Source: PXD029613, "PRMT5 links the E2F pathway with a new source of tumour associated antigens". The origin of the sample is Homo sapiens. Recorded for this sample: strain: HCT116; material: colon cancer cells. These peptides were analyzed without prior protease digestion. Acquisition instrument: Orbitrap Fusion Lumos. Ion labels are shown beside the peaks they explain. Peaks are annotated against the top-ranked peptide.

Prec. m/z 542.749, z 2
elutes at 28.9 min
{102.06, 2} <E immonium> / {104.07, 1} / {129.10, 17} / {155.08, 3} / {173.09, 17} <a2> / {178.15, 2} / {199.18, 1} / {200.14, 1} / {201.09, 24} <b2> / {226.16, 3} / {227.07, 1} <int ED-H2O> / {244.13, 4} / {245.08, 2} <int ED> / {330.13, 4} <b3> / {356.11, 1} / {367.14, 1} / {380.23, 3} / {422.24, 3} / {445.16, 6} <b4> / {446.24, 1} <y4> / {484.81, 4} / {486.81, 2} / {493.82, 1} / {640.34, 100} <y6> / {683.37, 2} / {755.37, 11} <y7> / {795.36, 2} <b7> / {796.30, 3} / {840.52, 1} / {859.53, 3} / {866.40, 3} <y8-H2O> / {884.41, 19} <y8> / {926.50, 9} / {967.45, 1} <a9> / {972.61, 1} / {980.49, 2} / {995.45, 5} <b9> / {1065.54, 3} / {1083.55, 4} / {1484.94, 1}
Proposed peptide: AEEDPPREAA
Posterior probability: 0.99
Chemical formula: C44H69N13O19 | Intensity explained: 71% | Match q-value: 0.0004